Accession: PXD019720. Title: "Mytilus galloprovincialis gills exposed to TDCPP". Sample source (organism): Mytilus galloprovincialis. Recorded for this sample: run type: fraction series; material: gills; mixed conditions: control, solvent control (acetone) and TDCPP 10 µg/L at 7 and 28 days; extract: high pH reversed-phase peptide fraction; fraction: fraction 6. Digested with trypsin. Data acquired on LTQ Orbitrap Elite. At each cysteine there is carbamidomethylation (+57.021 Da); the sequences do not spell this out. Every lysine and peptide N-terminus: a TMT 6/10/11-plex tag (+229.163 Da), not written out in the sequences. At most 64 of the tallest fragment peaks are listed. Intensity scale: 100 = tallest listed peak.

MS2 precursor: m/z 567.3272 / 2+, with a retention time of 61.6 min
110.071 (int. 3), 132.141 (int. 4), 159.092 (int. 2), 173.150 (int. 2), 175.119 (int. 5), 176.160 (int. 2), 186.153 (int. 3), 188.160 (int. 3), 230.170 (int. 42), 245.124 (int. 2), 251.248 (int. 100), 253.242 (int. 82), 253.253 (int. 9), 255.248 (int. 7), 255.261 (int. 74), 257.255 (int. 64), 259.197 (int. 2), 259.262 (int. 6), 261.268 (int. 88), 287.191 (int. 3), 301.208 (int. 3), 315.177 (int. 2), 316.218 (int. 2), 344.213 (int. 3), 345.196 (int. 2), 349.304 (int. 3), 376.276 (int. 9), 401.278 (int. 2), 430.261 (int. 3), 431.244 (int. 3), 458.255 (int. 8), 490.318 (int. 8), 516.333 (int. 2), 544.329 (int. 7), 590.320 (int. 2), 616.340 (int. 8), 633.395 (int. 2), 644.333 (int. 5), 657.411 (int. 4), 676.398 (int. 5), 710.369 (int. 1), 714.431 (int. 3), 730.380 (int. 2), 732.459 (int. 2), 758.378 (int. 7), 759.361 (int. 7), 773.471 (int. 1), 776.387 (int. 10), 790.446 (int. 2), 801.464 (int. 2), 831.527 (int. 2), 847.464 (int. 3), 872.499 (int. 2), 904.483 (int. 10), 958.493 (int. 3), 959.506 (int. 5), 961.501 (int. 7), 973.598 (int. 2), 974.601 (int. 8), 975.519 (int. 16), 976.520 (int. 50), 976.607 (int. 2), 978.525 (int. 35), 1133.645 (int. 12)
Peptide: SNLIGSASR [0.85]
Modified residues: only the fixed ones
Source protein: Dynein axonemal intermediate chain 4 (MGAL_10B011448, A0A8B6H5P5)
Species: Mytilus galloprovincialis
Neutral mass: 1132.640 Da
Order taken from the database: S1-N2
Fragment annotation: 175.119: y1 | 230.170: tag ion | 245.124: y2-NH3 | 315.177: y3-H2O | 431.244: b2 | 516.333: a3 | 544.329: b3 | 590.320: y6 | 657.411: b4 | 714.431: b5 | 773.471: a6 | 801.464: b6 | 872.499: b7 | 1133.645: parent